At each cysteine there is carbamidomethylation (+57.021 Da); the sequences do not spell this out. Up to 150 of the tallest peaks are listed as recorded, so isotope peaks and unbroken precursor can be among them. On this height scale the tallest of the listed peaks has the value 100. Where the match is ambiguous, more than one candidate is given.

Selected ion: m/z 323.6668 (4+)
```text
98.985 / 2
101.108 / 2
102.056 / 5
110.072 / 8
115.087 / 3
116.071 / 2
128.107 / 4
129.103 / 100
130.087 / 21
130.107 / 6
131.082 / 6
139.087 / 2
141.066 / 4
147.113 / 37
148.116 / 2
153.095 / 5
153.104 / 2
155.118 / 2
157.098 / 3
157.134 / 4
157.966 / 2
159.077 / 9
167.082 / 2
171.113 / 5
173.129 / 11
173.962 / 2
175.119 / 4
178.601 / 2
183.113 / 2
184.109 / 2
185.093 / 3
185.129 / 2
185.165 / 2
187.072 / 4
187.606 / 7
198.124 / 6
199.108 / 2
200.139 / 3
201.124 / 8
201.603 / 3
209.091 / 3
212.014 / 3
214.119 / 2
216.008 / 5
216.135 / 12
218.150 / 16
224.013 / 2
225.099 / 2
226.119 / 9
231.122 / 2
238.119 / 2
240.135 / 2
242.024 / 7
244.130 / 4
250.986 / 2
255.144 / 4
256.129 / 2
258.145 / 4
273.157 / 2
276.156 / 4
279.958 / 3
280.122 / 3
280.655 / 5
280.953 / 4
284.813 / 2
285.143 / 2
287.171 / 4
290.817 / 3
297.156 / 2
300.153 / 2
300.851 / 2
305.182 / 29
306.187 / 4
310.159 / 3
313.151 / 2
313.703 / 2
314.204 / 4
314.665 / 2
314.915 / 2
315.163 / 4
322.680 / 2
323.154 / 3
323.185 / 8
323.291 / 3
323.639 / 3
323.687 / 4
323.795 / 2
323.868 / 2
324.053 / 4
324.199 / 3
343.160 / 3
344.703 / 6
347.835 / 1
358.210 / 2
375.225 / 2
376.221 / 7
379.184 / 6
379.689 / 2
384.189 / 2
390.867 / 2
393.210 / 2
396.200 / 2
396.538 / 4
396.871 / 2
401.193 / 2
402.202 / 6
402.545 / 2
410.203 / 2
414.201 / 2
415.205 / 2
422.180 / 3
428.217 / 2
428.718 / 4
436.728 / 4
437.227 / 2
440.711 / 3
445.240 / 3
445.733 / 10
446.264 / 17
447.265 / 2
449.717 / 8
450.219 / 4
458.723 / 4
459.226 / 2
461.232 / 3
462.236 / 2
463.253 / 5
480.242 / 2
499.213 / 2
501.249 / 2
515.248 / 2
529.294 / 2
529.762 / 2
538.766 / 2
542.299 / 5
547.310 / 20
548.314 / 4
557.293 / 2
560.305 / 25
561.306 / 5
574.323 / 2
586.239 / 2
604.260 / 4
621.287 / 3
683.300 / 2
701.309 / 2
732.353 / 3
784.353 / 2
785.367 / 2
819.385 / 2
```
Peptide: SKGESDKPSASAK
Estimated confidence: 99%
Molecular formula: C52H90N16O22; Precursor mass error: -2.7 ppm; Bonds covered: 10 of 12; Protein match: Eukaryotic translation initiation factor 5B (FUN12, P39730); Taxon: Saccharomyces cerevisiae; Neutral mass: 1290.638 Da; Residues whose order the peaks leave open: S1-K2, S5-D6
Peak labels: 147.113 is y1, 218.150 is y2, 305.182 is y3, 153.095 is y3^2, 376.221 is y4, 463.253 is y5, 560.305 is y6, 280.655 is y6^2, 344.703 is y7^2, 445.733 is y9^2, 538.766 is y11^2, 216.135 is b2, 273.157 is b3, 402.202 is b4, 201.603 is b4^2, 604.260 is b6, 732.353 is b7, 458.723 is b9^2, 129.103 is y1-18, 130.087 is y1-17, 200.139 is y2-18, 201.124 is y2-17, 287.171 is y3-18, 358.210 is y4-18, 445.240 is y5-18, 542.299 is y6-18, 393.210 is y8-18^2, 436.728 is y9-18^2, 501.249 is y10-18^2, 529.762 is y11-18^2, 198.124 is b2-18, 199.108 is b2-17, 255.144 is b3-18, 256.129 is b3-17, 384.189 is b4-18, 449.717 is b9-18^2, 131.082 is int(SA-28), 141.066 is int(SA-18), 157.098 is int(PS-28), 159.077 is int(SA), 167.082 is int(PS-18), 185.093 is int(PS), 187.072 is int(GE), 244.130 is int(DK), 343.160 is int(PSAS), 414.201 is int(PSASA), 428.217 is int(SDKP), 101.108 is immonium K, 102.056 is immonium E, 130.107 is y1-18+i, 148.116 is y1+i, 306.187 is y3+i, 437.227 is y9-18^2+i, 450.219 is b9-18^2+i, 459.226 is b9^2+i, 561.306 is y6+i

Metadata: Sample origin: Saccharomyces cerevisiae. Proteins were proteolysed with trypsin. The fragmentation method was HCD, and the measurements were made on Q Exactive.